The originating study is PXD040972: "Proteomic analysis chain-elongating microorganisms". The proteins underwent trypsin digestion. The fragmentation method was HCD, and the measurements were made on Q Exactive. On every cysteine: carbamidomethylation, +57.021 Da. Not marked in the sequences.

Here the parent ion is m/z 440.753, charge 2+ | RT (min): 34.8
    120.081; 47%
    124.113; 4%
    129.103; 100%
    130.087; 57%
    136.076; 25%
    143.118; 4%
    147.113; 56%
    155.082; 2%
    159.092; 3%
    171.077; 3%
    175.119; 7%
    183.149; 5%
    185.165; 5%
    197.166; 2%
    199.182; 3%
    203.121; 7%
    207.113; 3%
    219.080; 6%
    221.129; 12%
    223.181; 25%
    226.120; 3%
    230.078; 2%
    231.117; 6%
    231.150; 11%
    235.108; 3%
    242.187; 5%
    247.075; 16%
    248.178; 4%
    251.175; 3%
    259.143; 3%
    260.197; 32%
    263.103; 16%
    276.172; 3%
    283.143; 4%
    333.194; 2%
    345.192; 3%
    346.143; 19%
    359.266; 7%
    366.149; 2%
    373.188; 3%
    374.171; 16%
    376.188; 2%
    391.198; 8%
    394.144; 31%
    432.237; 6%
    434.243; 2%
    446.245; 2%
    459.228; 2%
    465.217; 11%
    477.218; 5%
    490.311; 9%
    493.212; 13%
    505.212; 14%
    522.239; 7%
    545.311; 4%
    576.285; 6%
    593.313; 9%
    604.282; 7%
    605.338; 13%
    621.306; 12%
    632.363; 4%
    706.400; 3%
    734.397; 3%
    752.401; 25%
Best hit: KFDMVIK [confident]
PTMs: none | Bond coverage: 6 of 6 | Measured neutral mass: 879.491 Da | Residues the ladder does not order: none
Marked peaks:
    120.081; 47% immonium F
    124.113; 4% unknown
    129.103; 100% y1-H2O
    130.087; 57% y1-NH3
    136.076; 25% unknown
    143.118; 4% unknown
    147.113; 56% y1
    155.082; 2% unknown
    159.092; 3% unknown
    171.077; 3% unknown
    175.119; 7% unknown
    183.149; 5% unknown
    185.165; 5% unknown
    197.166; 2% unknown
    199.182; 3% unknown
    203.121; 7% int. MV-CO
    207.113; 3% unknown
    219.080; 6% int. DM-CO
    221.129; 12% unknown
    223.181; 25% unknown
    226.120; 3% unknown
    230.078; 2% unknown
    231.117; 6% int. MV
    231.150; 11% unknown
    235.108; 3% int. FD-CO
    242.187; 5% y2-H2O
    247.075; 16% int. DM
    248.178; 4% a2
    251.175; 3% unknown
    259.143; 3% b2-NH3
    260.197; 32% y2
    263.103; 16% int. FD
    276.172; 3% b2
    283.143; 4% unknown
    333.194; 2% unknown
    345.192; 3% unknown
    346.143; 19% int. DMV
    359.266; 7% y3
    366.149; 2% unknown
    373.188; 3% b3-H2O
    374.171; 16% b3-NH3
    376.188; 2% unknown
    391.198; 8% b3
    394.144; 31% int. FDM
    432.237; 6% precursor-NH3++
    434.243; 2% unknown
    446.245; 2% unknown
    459.228; 2% int. DMVI
    465.217; 11% unknown
    477.218; 5% unknown
    490.311; 9% y4
    493.212; 13% int. FDMV
    505.212; 14% b4-NH3
    522.239; 7% b4
    545.311; 4% unknown
    576.285; 6% unknown
    593.313; 9% a5
    604.282; 7% b5-NH3
    605.338; 13% y5
    621.306; 12% b5
    632.363; 4% unknown
    706.400; 3% a6
    734.397; 3% b6
    752.401; 25% y6